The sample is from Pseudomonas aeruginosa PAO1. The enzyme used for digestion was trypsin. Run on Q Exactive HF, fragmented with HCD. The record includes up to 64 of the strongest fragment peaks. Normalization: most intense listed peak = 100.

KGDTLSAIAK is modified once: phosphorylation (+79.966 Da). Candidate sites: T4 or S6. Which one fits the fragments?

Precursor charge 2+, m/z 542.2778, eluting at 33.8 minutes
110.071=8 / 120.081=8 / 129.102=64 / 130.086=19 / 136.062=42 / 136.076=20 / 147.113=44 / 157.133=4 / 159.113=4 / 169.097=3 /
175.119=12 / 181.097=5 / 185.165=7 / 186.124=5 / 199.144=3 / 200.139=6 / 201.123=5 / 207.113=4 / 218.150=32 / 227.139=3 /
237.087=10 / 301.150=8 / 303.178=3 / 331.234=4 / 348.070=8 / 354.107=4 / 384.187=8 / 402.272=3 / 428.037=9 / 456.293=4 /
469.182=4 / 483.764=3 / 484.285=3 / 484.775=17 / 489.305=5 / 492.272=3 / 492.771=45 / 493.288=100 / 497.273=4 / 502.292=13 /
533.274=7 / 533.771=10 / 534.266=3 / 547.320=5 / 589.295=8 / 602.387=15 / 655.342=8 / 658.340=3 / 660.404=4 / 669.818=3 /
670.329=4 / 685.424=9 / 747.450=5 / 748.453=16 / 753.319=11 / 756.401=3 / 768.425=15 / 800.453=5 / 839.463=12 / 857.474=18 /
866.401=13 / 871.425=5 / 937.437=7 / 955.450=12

The signal assigned to y_5 at 489.305 and y_6 at 602.387 is compatible with T4 and not with S6. site: T4 | peptide: KGDT[+79.9663]LSAIAK.

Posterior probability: 99%
Peaks accounted for: 129.102 = y_1-H2O | 130.086 = y_1-NH3 | 147.113 = y_1 | 169.097 = b_2-NH3 | 186.124 = b_2 | 200.139 = y_2-H2O | 201.123 = y_2-NH3 | 218.150 = y_2 | 301.150 = b_3 | 331.234 = y_3 | 384.187 = b_4-H3PO4 | 402.272 = y_4 | 489.305 = y_5 | 493.288 = precursor-H3PO4++ | 497.273 = b_5-H3PO4 | 533.274 = precursor-H2O++ | 602.387 = y_6 | 655.342 = b_7-H3PO4 | 685.424 = y_7-H3PO4 | 753.319 = b_7 | 768.425 = b_8-H3PO4 | 800.453 = y_8-H3PO4 | 839.463 = b_9-H3PO4 | 857.474 = y_9-H3PO4 | 866.401 = b_8 | 937.437 = b_9 | 955.450 = y_9